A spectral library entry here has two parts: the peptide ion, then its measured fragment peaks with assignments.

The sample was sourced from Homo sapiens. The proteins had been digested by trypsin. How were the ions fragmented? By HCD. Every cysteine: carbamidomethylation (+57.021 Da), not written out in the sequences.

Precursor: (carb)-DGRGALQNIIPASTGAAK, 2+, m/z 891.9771
#1 m/z 129.102 intensité 177 [y1-H2O]
#2 m/z 130.086 intensité 77 [y1-NH3]
#3 m/z 136.076 intensité 94
#4 m/z 147.113 intensité 165 [y1]
#5 m/z 169.097 intensité 45 [int PA]
#6 m/z 175.119 intensité 59
#7 m/z 200.139 intensité 40 [y2-H2O]
#8 m/z 218.150 intensité 211 [y2]
#9 m/z 226.119 intensité 78
#10 m/z 256.129 intensité 60 [int PAS]
#11 m/z 289.188 intensité 102 [y3]
#12 m/z 305.150 intensité 37
#13 m/z 339.166 intensité 51
#14 m/z 346.209 intensité 153 [y4]
#15 m/z 396.187 intensité 42
#16 m/z 414.198 intensité 48 [int PASTG]
#17 m/z 419.193 intensité 49
#18 m/z 428.207 intensité 115
#19 m/z 429.245 intensité 42 [y5-H2O]
#20 m/z 447.257 intensité 121 [y5]
#21 m/z 457.240 intensité 59
#22 m/z 467.225 intensité 47
#23 m/z 484.750 intensité 109 [b9^2+]
#24 m/z 485.235 intensité 100 [int PASTGA]
#25 m/z 534.289 intensité 121 [y6]
#26 m/z 538.262 intensité 44
#27 m/z 556.271 intensité 99
#28 m/z 605.324 intensité 40 [y7]
#29 m/z 613.304 intensité 46 [b6]
#30 m/z 684.367 intensité 75 [y8-H2O]
#31 m/z 692.345 intensité 42
#32 m/z 702.379 intensité 800 [y8]
#33 m/z 741.368 intensité 69 [b7]
#34 m/z 795.375 intensité 37
#35 m/z 812.961 intensité 357 [y17^2+]
#36 m/z 815.464 intensité 133 [y9]
#37 m/z 827.474 intensité 120
#38 m/z 855.408 intensité 195 [b8]
#39 m/z 870.475 intensité 193
#40 m/z 882.975 intensité 75 [prec-H2O^2+]
#41 m/z 883.463 intensité 246 [prec-NH3^2+]
#42 m/z 895.548 intensité 60
#43 m/z 923.538 intensité 104
#44 m/z 932.435 intensité 41
#45 m/z 940.496 intensité 144 [a9]
#46 m/z 951.462 intensité 46 [b9-NH3]
#47 m/z 968.492 intensité 275 [b9]
#48 m/z 999.538 intensité 35
#49 m/z 1000.541 intensité 44
#50 m/z 1036.559 intensité 48
#51 m/z 1038.569 intensité 89
#52 m/z 1053.582 intensité 417 [a10]
#53 m/z 1064.547 intensité 120 [b10-NH3]
#54 m/z 1081.575 intensité 999 [b10]
#55 m/z 1221.676 intensité 47 [a12]
#56 m/z 1249.665 intensité 73 [b12]
#57 m/z 1336.700 intensité 73 [b13]
#58 m/z 1409.752 intensité 41 [a14]
#59 m/z 1437.747 intensité 56 [b14]
#60 m/z 1494.766 intensité 75 [b15]
#61 m/z 1537.808 intensité 100 [a16]
#62 m/z 1565.806 intensité 103 [b16]
#63 m/z 1608.845 intensité 63 [a17]
#64 m/z 1636.839 intensité 83 [b17]
Confidence: 99%

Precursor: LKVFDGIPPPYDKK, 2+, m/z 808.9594
#1 m/z 101.071 intensité 104
#2 m/z 102.055 intensité 43
#3 m/z 110.072 intensité 202
#4 m/z 112.087 intensité 46
#5 m/z 115.087 intensité 36
#6 m/z 120.081 intensité 166 [immonium F]
#7 m/z 126.055 intensité 43
#8 m/z 129.102 intensité 999 [y1-H2O]
#9 m/z 130.086 intensité 87 [y1-NH3]
#10 m/z 136.075 intensité 188 [immonium Y]
#11 m/z 147.113 intensité 180 [y1]
#12 m/z 169.133 intensité 100
#13 m/z 173.129 intensité 94
#14 m/z 175.119 intensité 196
#15 m/z 183.149 intensité 80
#16 m/z 190.035 intensité 90
#17 m/z 197.129 intensité 46
#18 m/z 201.123 intensité 104
#19 m/z 215.139 intensité 102
#20 m/z 216.134 intensité 46
#21 m/z 242.186 intensité 210 [b2]
#22 m/z 243.134 intensité 80
#23 m/z 256.165 intensité 116
#24 m/z 272.124 intensité 36
#25 m/z 272.170 intensité 83
#26 m/z 275.207 intensité 88 [y2]
#27 m/z 304.163 intensité 35
#28 m/z 312.156 intensité 45
#29 m/z 341.255 intensité 174 [b3]
#30 m/z 367.198 intensité 92
#31 m/z 385.208 intensité 79
#32 m/z 403.232 intensité 34
#33 m/z 470.299 intensité 46
#34 m/z 480.280 intensité 44
#35 m/z 540.255 intensité 34
#36 m/z 570.253 intensité 128 [int PPPYD]
#37 m/z 603.349 intensité 44 [b5]
#38 m/z 623.295 intensité 40
#39 m/z 641.305 intensité 112
#40 m/z 649.849 intensité 75
#41 m/z 650.348 intensité 100 [y5]
#42 m/z 673.374 intensité 39
#43 m/z 697.281 intensité 70
#44 m/z 698.353 intensité 122 [int PPPYDK]
#45 m/z 714.365 intensité 45
#46 m/z 747.406 intensité 143 [y6]
#47 m/z 757.629 intensité 79
#48 m/z 773.449 intensité 116 [b7]
#49 m/z 788.368 intensité 118
#50 m/z 791.385 intensité 41
#51 m/z 800.389 intensité 88
#52 m/z 824.362 intensité 75
#53 m/z 830.460 intensité 109
#54 m/z 844.455 intensité 769 [y7]
#55 m/z 866.423 intensité 43
#56 m/z 932.450 intensité 43
#57 m/z 947.481 intensité 85
#58 m/z 1044.999 intensité 41
#59 m/z 1045.455 intensité 41
#60 m/z 1076.522 intensité 88
#61 m/z 1102.555 intensité 34
#62 m/z 1129.569 intensité 35
#63 m/z 1276.630 intensité 35
#64 m/z 1375.696 intensité 41
Confidence: 99%